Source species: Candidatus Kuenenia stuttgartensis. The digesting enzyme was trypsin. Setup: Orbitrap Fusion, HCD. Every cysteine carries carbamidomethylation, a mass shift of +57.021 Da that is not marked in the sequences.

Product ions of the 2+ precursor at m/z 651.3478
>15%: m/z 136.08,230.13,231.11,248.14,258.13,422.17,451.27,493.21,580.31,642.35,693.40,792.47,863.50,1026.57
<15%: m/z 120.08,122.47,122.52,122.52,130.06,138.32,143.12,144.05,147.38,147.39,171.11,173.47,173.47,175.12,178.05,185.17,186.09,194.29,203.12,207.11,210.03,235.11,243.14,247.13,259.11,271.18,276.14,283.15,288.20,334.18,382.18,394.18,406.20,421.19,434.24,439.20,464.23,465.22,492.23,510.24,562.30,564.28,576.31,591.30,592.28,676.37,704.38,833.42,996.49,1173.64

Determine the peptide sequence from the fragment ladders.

The precursor sits at m/z 651.3478 with charge 2+, so the neutral mass is 1300.681 Da.

Reading the y ions from the C-terminus, with water plus a proton (19.018) as the start:
y1 175.12: +156.10 = R
y2 288.20: +113.08 = L/I
y3 451.27: +163.07 = Y
y4 580.31: +129.04 = E
y5 693.40: +113.09 = L/I
y6 792.47: +99.07 = V
y7 863.50: +71.03 = A
y8 1026.57: +163.07 = Y
y9 1173.64: +147.07 = F
What is left from the last y ion to MH+: 128.05 = Q

Here is the b series, read from the N-terminus and starting from a proton (1.007):
b2 276.14: +275.13 = a mass that would fit F + Q, or K + M(+15.99)
b3 439.20: +163.06 = Y
b4 510.24: +71.04 = A

QFYAVIEYLR matches; calculated mass 1300.682 Da. Telling L from I takes more than these masses.

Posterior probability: 99%
Fragment assignments: 120.08 immonium F; 136.08 immonium Y; 143.12 internal AV-CO; 171.11 internal AV; 175.12 y1+; 207.11 internal YA-CO; 235.11 internal YA; 243.14 internal IE; 248.14 a2+; 258.13 b2-H2O+; 259.11 b2-NH3+; 271.18 y2-NH3+; 276.14 b2+; 288.20 y2+; 334.18 internal YAV; 382.18 internal FYA; 406.20 internal IEY; 421.19 b3-H2O+; 422.17 b3-NH3+; 434.24 y3-NH3+; 439.20 b3+; 451.27 y3+; 492.23 b4-H2O+; 493.21 b4-NH3+; 510.24 b4+; 562.30 y4-H2O+; 580.31 y4+; 591.30 b5-H2O+; 592.28 b5-NH3+; 642.35 p-H2O++; 676.37 y5-NH3+; 693.40 y5+; 704.38 b6-H2O+; 792.47 y6+; 833.42 b7-H2O+; 863.50 y7+; 996.49 b8-H2O+; 1026.57 y8+; 1173.64 y9+